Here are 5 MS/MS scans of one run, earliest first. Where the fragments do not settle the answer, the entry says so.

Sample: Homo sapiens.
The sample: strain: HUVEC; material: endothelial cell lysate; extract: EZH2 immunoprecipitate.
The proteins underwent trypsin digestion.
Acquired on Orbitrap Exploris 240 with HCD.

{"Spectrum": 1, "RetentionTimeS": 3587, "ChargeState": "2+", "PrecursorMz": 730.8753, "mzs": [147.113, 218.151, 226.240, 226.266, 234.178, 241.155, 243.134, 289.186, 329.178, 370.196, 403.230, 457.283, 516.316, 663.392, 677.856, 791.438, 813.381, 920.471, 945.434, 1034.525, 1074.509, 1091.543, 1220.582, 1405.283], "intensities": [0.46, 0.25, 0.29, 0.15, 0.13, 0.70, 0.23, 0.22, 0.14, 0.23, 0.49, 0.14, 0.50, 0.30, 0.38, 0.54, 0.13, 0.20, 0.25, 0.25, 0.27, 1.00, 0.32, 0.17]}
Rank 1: (fo)-VLEGNEQFINAAK (confidence 0.85); or other (confidence 0.15)
Observed mass: 1459.736 Da
Ions assigned: 147.113 is y1; 218.151 is y2; 289.186 is y3; 403.230 is y4; 516.316 is y5; 663.392 is y6; 791.438 is y7; 920.471 is y8; 1034.525 is y9; 1091.543 is y10; 1220.582 is y11; 241.155 is b2; 370.196 is b3; 945.434 is b8; 1074.509 is y10-NH3; 243.134 is int LE

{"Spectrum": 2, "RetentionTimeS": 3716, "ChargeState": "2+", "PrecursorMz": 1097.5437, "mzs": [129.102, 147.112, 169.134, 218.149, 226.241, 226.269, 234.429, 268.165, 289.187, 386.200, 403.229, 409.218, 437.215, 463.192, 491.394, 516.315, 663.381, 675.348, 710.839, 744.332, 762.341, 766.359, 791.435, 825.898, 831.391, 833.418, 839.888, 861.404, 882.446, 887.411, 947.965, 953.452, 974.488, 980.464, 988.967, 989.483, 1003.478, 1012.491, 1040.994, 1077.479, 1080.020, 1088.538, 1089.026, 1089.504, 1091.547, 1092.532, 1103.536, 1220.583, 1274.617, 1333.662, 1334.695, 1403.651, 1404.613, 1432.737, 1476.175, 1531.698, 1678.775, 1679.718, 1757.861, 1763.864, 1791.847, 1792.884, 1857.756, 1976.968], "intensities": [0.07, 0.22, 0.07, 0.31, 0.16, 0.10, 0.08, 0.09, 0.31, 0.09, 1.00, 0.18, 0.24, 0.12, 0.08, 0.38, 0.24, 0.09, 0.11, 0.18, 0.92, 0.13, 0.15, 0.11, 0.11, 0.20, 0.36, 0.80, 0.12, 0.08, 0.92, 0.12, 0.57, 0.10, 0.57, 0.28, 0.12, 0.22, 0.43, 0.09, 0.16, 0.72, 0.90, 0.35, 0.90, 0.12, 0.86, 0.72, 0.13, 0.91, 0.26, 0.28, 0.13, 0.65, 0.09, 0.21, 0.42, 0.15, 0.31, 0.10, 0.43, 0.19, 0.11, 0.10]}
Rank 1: LGEHN(-nh3)IDVLEGNEQFINAAK (confidence 0.70); or other (confidence 0.30)
Observed mass: 2193.073 Da
Ions assigned: 147.112 is y1; 218.149 is y2; 289.187 is y3; 403.229 is y4; 516.315 is y5; 663.381 is y6; 791.435 is y7; 1091.547 is y10; 1220.583 is y11; 1333.662 is y12; 1432.737 is y13; 1757.861 is y16; 947.965 is y17++; 1012.491 is y18++; 1040.994 is y19++; 437.215 is b4; 762.341 is b7; 861.404 is b8; 974.488 is b9; 1103.536 is b10; 1274.617 is b12; 1403.651 is b13; 1531.698 is b14; 766.359 is b14++; 1678.775 is b15; 839.888 is b15++; 1791.847 is b16; 953.452 is b17++; 988.967 is b18++; 129.102 is y1-H2O; 386.200 is y4-NH3; 1003.478 is y18-H2O++; 744.332 is b7-H2O; 887.411 is b16-H2O++; 980.464 is b18-NH3++; 409.218 is a4; 833.418 is a8; 1763.864 is a16; 1088.538 is parent-H2O++; 1089.026 is parent-NH3++; 463.192 is int HN(-nh3)ID

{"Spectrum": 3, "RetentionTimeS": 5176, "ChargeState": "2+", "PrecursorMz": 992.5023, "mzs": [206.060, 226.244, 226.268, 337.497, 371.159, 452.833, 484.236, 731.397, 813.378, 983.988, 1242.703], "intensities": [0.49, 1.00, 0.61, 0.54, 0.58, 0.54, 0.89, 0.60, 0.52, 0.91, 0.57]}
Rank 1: (fo)-LNDLEEALQQAKEDLAR (confidence 0.40); or other (confidence 0.60)
Observed mass: 1982.990 Da
Ions assigned: 731.397 is y6; 1242.703 is y11; 371.159 is b3; 484.236 is b4; 813.378 is b7; 983.988 is parent-NH3++

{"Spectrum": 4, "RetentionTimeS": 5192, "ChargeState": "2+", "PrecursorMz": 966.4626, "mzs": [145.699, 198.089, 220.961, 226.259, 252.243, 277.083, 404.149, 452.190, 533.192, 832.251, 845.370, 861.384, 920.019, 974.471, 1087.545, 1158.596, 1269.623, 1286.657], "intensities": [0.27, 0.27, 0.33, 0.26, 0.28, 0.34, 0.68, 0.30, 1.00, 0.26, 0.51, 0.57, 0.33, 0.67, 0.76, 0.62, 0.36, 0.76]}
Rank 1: (fo)-DLM(ox)ELQALIDSHFEAR (confidence 0.35); or other (confidence 0.65)
Observed mass: 1930.911 Da
Ions assigned: 861.384 is y7; 974.471 is y8; 1087.545 is y9; 1158.596 is y10; 1286.657 is y11; 404.149 is b3; 533.192 is b4; 845.370 is b7; 1269.623 is y11-NH3; 277.083 is int M(ox)E

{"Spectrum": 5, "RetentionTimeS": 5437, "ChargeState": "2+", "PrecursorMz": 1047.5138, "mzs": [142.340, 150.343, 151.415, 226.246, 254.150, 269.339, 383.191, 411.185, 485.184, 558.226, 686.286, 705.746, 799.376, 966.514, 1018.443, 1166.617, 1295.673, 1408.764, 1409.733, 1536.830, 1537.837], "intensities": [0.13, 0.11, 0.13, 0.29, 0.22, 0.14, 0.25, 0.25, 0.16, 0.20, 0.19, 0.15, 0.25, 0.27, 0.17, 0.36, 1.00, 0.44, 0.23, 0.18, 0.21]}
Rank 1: AD(-h2o)LEM(ox)QIESLTEELAYLK (confidence 0.25); or ADLE(-h2o)M(ox)QIESLTEELAYLK (confidence 0.10); or other (confidence 0.65)
Localization is not certain.
Observed mass: 2093.013 Da
Ions assigned for the first candidate: 966.514 is y8; 1166.617 is y10; 1295.673 is y11; 1408.764 is y12; 1536.830 is y13; 411.185 is b4; 558.226 is b5; 686.286 is b6; 799.376 is b7; 254.150 is a3; 1537.837 is y13 M+1